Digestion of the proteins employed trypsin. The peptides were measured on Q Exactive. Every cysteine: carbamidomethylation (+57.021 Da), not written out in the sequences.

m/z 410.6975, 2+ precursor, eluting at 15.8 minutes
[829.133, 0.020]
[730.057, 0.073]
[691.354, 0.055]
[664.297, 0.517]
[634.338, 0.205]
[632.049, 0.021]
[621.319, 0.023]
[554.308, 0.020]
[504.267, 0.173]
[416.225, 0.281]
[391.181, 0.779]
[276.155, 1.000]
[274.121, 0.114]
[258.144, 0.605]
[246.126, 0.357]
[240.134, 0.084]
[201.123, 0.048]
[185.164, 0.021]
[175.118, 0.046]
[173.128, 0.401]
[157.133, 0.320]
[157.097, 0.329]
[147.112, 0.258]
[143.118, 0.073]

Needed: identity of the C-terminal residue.
Lysine, K.

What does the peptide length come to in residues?
Its length is 7 residues.

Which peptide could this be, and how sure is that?
  GVCLN(+0.98)EK: 99%

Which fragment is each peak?
276.155 is y2; 391.181 is y3; 258.144 is y2-H2O; 664.297 is y5; 246.126 is internal CL-CO; 157.097 is b2; 147.112 is y1; 504.267 is y4; 274.121 is internal CL

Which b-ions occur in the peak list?
b2.